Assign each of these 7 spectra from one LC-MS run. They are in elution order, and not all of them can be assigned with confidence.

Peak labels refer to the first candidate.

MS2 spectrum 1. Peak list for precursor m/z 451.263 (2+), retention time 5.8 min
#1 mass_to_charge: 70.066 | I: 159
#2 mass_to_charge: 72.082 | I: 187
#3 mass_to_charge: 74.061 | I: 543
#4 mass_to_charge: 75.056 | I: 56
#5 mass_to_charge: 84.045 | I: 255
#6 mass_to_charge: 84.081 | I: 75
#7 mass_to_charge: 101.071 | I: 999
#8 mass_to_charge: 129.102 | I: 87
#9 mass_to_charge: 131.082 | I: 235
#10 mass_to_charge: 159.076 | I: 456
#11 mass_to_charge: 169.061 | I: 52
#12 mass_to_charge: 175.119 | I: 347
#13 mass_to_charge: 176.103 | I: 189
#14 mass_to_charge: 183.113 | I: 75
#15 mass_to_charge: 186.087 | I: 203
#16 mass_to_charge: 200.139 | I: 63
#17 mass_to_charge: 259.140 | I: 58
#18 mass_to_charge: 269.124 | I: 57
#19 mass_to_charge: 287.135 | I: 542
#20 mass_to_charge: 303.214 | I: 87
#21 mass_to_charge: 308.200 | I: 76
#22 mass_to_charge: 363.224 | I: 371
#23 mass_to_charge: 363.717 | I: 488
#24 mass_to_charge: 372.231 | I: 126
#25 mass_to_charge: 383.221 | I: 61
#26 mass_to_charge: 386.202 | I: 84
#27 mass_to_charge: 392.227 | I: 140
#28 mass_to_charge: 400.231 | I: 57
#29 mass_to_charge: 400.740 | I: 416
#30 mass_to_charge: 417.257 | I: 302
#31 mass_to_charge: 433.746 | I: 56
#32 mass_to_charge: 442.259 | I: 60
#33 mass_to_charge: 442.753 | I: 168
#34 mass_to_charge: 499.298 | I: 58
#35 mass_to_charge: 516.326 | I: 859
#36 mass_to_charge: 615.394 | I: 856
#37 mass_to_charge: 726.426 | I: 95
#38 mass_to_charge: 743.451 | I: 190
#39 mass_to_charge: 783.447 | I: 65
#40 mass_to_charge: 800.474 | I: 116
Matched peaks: {"417.257": "y4", "516.326": "y5 +V", "615.394": "y6 +V", "308.200": "y6++", "743.451": "y8 +GA", "372.231": "y8++", "159.076": "b2 +AS", "287.135": "b4 +GA", "386.202": "b5 +V", "129.102": "y1-H2O", "400.231": "y4-NH3", "499.298": "y5-NH3", "726.426": "y8-NH3", "363.717": "y8-NH3++", "269.124": "b4-H2O", "131.082": "a2", "259.140": "a4", "442.259": "p-H2O++", "442.753": "p-NH3++", "72.082": "V immonium", "84.081": "K-NH3 immonium"}
Putative peptide: ASGAVVRGGK - more likely than not, 65% or AGSAVVRGGK - less likely, 5%

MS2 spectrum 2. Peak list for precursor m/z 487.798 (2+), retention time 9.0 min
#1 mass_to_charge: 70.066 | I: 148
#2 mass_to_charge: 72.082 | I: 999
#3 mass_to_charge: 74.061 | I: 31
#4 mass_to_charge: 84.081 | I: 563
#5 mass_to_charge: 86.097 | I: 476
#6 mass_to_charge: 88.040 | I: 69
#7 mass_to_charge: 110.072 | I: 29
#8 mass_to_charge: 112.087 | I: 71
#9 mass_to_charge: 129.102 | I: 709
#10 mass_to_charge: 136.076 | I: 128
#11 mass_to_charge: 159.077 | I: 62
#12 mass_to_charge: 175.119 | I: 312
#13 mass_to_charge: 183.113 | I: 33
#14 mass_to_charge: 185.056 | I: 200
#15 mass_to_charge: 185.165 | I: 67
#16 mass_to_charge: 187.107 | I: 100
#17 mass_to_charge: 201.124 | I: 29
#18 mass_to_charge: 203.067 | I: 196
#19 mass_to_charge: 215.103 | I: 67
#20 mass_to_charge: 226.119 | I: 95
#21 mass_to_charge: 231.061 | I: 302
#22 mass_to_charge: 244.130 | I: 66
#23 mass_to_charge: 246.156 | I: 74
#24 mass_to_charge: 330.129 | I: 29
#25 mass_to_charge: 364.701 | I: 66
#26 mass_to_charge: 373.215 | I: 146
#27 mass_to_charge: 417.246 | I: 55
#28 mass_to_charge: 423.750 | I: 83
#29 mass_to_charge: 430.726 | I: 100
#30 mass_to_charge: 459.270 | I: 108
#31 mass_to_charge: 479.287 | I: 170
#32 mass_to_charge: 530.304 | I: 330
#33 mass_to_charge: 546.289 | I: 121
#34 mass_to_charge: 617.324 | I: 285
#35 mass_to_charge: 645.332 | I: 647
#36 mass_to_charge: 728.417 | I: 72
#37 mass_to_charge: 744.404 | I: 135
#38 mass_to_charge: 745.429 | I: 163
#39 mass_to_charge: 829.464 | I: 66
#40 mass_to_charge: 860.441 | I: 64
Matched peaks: {"175.119": "y1 +R", "423.750": "y7++", "728.417": "y6-NH3", "829.464": "y7-NH3", "530.304": "b5-NH3", "479.287": "p-NH3++", "70.066": "P immonium", "74.061": "T immonium", "84.081": "K-NH3 immonium", "86.097": "L/I immonium", "112.087": "R-NH3 immonium"}
Putative peptide: KTFGLRPR - highly likely, 90%
Likely co-fragmented peptide: DDVDANVAR, 2+, precursor 487.73. Ions: b2 231.061, y2 246.156, b3 330.129, y4 459.270, y6 645.332, y7 744.404

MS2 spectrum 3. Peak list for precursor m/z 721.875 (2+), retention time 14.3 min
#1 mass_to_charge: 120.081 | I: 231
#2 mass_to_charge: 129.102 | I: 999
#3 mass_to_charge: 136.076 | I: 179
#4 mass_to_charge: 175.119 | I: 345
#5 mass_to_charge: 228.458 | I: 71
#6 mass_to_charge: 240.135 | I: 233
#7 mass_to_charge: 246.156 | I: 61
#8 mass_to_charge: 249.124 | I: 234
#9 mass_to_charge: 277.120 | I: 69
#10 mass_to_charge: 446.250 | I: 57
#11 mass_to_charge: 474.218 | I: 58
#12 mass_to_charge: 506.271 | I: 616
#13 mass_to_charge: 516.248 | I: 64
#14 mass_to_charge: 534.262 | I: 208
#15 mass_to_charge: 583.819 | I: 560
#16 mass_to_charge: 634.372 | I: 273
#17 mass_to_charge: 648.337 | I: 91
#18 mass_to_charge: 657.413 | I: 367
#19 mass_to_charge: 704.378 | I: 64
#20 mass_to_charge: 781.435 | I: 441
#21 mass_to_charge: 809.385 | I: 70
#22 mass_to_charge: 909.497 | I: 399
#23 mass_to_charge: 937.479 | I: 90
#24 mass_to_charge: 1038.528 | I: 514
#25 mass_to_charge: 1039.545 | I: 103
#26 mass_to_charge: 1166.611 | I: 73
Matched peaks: {"175.119": "y1 +R", "246.156": "y2 +A", "506.271": "y4 +PY", "634.372": "y5 +K", "781.435": "y6 +F", "909.497": "y7 +Q", "1038.528": "y8 +E", "583.819": "y9++ +K", "648.337": "y10++ +E", "277.120": "b2 +FE", "534.262": "b4 +KE", "809.385": "b6 +QF", "937.479": "b7 +K", "516.248": "b4-H2O", "249.124": "a2", "120.081": "F immonium", "136.076": "Y immonium"}
Putative peptide: FEKEQFKPYAR - almost certain, 99%

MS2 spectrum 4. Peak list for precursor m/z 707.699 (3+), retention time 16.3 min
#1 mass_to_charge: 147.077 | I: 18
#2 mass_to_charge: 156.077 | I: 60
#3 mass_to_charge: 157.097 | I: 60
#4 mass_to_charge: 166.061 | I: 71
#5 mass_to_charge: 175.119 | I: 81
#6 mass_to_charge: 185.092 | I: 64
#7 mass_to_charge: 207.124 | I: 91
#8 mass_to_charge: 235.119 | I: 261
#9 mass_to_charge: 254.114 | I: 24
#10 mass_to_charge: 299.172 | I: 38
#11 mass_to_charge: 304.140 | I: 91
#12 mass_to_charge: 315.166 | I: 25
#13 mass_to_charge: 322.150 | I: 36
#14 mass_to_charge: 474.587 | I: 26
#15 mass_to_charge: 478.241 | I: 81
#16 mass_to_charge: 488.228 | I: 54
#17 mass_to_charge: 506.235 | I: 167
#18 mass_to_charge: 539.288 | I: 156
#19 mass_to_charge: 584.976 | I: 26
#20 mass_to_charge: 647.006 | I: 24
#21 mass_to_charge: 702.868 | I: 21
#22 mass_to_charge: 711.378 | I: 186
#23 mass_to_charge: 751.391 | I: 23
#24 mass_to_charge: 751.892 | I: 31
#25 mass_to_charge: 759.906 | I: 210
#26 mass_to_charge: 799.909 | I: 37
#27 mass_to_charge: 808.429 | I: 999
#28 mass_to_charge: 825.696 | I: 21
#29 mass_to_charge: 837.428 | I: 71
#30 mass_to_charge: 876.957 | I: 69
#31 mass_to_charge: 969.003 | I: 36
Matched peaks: {"175.119": "y1 +R", "837.428": "y7", "711.378": "y12++", "759.906": "y13++ +P", "808.429": "y14++ +P", "876.957": "y15++ +H", "969.003": "y17++ +SP", "185.092": "b2 +SP", "506.235": "b5 +SPH", "702.868": "y12-NH3++", "751.391": "y13-NH3++", "799.909": "y14-NH3++", "254.114": "b3-H2O", "488.228": "b5-H2O", "157.097": "a2", "478.241": "a5", "207.124": "int. PH-CO", "235.119": "int. PH", "304.140": "int. SPH-H2O", "322.150": "int. SPH", "751.892": "y13-NH3++ isotope"}
Putative peptide: SPSPHPPPPPHRPVAMTYR - highly likely, 90%

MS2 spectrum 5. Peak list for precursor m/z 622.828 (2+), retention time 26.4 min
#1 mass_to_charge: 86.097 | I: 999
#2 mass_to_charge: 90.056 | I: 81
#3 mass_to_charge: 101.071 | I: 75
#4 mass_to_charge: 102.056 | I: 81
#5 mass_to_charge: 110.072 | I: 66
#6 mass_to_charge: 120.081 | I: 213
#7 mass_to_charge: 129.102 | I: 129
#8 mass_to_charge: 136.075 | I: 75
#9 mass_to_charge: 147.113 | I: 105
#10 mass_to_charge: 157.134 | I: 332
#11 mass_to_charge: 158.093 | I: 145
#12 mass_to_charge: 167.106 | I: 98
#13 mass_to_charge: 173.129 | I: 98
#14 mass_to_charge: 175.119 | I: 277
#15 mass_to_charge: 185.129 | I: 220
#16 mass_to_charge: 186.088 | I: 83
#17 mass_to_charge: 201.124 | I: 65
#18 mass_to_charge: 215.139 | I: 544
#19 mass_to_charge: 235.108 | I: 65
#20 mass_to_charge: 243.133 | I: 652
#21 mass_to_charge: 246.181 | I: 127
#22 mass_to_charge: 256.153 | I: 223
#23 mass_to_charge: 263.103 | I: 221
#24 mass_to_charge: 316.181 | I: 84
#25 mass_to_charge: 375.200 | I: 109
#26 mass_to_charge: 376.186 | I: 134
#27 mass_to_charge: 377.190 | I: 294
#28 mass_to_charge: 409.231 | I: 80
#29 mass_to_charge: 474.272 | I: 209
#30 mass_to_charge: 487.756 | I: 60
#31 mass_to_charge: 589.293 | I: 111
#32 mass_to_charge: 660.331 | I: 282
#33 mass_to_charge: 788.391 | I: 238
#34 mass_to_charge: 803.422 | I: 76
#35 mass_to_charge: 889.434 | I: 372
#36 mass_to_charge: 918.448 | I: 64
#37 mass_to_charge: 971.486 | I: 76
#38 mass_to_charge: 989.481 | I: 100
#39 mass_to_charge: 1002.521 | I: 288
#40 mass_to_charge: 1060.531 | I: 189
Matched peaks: {"175.119": "y1 +R", "375.200": "y3 +AE", "474.272": "y4 +V", "589.293": "y5 +D", "660.331": "y6 +A", "788.391": "y7 +Q", "889.434": "y8 +T", "1002.521": "y9 +L", "243.133": "b2 +LE", "158.093": "y1-NH3", "215.139": "a2", "86.097": "L/I immonium", "101.071": "Q immonium", "102.056": "E immonium"}
Putative peptide: LELTQADVAER - almost certain, 99%

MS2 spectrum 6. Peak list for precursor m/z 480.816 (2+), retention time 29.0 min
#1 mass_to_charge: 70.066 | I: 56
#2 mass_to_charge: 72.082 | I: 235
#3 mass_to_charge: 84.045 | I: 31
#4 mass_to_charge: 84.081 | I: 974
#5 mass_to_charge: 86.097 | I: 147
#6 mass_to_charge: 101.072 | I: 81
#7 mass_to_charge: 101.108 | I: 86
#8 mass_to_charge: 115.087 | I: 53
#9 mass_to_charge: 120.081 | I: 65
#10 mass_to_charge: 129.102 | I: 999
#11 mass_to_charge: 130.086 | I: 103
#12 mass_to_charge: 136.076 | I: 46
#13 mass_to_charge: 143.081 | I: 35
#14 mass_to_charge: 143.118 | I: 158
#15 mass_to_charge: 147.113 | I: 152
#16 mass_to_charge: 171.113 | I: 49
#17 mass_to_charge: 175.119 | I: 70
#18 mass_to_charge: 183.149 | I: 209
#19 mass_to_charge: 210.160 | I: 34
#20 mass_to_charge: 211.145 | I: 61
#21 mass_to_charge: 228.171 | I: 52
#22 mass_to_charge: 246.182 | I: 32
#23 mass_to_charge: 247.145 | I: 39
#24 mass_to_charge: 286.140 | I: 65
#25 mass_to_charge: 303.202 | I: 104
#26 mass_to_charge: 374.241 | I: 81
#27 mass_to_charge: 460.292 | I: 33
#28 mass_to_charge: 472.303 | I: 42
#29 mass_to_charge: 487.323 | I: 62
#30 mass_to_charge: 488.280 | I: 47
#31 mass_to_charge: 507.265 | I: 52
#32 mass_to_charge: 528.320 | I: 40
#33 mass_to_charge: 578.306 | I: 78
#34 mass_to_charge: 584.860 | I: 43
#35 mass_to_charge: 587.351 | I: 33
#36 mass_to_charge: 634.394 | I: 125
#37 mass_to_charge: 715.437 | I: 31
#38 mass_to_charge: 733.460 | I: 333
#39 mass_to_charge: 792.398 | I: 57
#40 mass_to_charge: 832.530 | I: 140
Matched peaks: {"147.113": "y1 +K", "246.182": "y2 +V", "303.202": "y3 +G", "374.241": "y4 +A", "487.323": "y5 +L", "634.394": "y6 +F", "733.460": "y7 +V", "832.530": "y8 +V", "228.171": "b2 +KV", "129.102": "y1-H2O", "130.086": "y1-NH3", "210.160": "b2-H2O", "211.145": "b2-NH3", "101.108": "a1", "472.303": "p-NH3++", "72.082": "V immonium", "84.081": "K-NH3 immonium", "86.097": "L/I immonium", "120.081": "F immonium"}
Putative peptide: KVVFLAGVK - almost certain, 99%
Likely co-fragmented peptide: AVDVAGAFGR, 2+, precursor 481.76. Ions: b2 171.113, y1 175.119, b3 286.140, y5 507.265, y6 578.306, y8 792.398

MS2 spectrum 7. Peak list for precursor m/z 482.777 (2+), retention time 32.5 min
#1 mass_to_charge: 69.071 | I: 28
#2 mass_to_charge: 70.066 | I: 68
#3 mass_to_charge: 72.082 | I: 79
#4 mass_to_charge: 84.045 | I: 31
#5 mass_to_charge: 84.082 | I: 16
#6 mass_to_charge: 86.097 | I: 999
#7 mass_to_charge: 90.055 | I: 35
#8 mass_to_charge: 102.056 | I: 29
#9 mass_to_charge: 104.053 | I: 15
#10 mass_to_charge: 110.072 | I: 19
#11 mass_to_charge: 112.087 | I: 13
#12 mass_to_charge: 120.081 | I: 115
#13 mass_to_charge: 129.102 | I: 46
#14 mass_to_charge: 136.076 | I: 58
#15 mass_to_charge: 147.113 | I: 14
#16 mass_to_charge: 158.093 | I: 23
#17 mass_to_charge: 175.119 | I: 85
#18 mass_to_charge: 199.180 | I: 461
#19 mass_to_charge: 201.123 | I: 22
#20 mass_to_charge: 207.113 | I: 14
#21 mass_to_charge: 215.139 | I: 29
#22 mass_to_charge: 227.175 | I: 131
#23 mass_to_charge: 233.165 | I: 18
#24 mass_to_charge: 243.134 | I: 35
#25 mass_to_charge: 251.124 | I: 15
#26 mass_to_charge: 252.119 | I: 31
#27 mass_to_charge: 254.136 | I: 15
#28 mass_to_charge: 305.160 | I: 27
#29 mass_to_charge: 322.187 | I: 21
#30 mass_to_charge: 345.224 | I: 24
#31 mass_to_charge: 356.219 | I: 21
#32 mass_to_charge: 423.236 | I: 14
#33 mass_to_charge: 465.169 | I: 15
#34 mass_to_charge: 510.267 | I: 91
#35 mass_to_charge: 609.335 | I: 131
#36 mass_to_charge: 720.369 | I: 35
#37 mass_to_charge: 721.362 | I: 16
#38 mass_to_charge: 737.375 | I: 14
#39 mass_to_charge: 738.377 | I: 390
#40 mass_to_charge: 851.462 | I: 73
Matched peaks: {"175.119": "y1 +R", "322.187": "y2 +F", "423.236": "y3 +T", "510.267": "y4 +S", "609.335": "y5 +V", "738.377": "y6 +E", "851.462": "y7 +I", "227.175": "b2 +II", "356.219": "b3 +E", "158.093": "y1-NH3", "305.160": "y2-NH3", "720.369": "y6-H2O", "199.180": "a2", "215.139": "int. IE-CO", "243.134": "int. IE", "72.082": "V immonium", "84.045": "E-H2O immonium", "86.097": "L/I immonium", "102.056": "E immonium", "112.087": "R-NH3 immonium", "120.081": "F immonium"}
Putative peptide: IIEVSTFR - almost certain, 99%

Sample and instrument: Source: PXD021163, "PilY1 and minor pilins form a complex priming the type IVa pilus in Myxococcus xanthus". Sample from Myxococcus xanthus DK 1622. The study asks how PilY1 and four minor pilins contribute to type IVa pilus extension in Myxococcus xanthus. Label-free proteomics was used on whole-cell extracts of cells grown on CTT agar and on pull-downs of tagged PilY1.3 or PilW3 against tagged GFP controls, to find interaction partners within the pilus machine. Conditions of this sample: strain: DK1622 derivative. The enzyme used for digestion was trypsin. Tandem mass spectra were obtained on Q Exactive.